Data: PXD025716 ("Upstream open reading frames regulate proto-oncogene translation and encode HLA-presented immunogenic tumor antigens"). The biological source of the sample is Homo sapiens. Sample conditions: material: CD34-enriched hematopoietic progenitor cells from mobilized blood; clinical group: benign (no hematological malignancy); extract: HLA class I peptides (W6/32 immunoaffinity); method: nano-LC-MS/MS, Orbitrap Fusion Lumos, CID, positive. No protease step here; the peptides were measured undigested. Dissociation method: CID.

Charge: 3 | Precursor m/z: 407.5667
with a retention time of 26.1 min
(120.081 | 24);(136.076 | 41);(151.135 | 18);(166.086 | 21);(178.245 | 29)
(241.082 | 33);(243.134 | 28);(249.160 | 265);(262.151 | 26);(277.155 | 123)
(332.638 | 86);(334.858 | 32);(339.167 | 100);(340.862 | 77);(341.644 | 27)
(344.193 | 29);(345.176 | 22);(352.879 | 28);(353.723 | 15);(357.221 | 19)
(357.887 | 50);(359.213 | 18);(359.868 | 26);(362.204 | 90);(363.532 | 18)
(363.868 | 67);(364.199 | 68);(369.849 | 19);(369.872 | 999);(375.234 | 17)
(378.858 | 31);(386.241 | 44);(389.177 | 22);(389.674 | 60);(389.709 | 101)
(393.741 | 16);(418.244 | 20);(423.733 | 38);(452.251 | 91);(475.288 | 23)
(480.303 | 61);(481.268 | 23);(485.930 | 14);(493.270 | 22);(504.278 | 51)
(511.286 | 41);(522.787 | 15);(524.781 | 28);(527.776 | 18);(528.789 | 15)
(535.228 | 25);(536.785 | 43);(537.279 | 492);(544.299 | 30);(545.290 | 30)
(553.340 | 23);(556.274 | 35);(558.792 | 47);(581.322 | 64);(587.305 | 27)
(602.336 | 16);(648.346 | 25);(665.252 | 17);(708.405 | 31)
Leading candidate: RRFSGLERSI
Posterior probability: 0.90
Mods: none
Formula: C52H89N19O15
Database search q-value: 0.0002
Neutral mass: 1219.678 Da
Order not fixed by the main ion series: R1-L6, R8-S9
Marked peaks: 504.28 -> y4 | 536.79 -> b9-NH3++ | 423.73 -> b7++ | 545.29 -> b9++ | 587.31 -> b5-NH3 | 120.08 -> immonium F | 493.27 -> b8-NH3++ | 357.22 -> y3-H2O | 359.21 -> b6++ | 375.23 -> y3